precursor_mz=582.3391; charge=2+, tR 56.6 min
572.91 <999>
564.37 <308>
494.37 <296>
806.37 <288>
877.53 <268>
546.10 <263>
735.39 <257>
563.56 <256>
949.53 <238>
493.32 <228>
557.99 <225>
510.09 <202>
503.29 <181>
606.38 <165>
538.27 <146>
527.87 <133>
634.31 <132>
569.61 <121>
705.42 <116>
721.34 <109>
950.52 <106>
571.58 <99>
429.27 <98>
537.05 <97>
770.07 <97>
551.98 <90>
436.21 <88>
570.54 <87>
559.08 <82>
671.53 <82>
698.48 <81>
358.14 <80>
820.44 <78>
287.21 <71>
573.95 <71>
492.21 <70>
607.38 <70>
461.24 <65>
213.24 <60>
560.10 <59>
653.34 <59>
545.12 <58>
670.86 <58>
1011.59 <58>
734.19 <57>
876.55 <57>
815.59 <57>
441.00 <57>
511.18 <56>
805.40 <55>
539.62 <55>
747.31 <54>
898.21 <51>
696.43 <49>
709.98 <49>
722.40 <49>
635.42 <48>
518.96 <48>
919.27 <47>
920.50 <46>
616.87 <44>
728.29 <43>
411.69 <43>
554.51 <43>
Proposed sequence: TGQAAELGGLLK[Label:13C(6)], 99%
Chemical formula: C44[13C]6H88N14O17
Mass error: -1.4 ppm
Bonds covered: 8 of 11
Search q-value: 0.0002
Protein: 26S proteasome non-ATPase regulatory subunit 11 (Psmd11, Q8BG32)
Organism: Mus musculus
Measured neutral mass: 1162.664 Da
Peak annotations: b3 = 287.21; b4 = 358.14; b5 = 429.27; y4 = 436.21; y5 = 493.32; y10-H2O++ = 494.37; y10++ = 503.29; prec-H2O++ = 572.91; y6 = 606.38; y6 isotope = 607.38; b7-H2O = 653.34; b8 = 728.29; y7 = 735.39; y8 = 806.37; y9 = 877.53; b11 = 1011.59

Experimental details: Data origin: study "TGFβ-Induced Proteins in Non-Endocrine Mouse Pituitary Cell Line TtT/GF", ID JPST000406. Sample species: Mus musculus. Sample conditions: strain: TtT/GF; material: cultured cells; silac mix: vehicle (light) and TGFβ (heavy); fraction: fraction 9. enzyme=trypsin. Measurements were performed with LTQ Orbitrap as the instrument. Expect fragment mass errors of up to 0.5 m/z.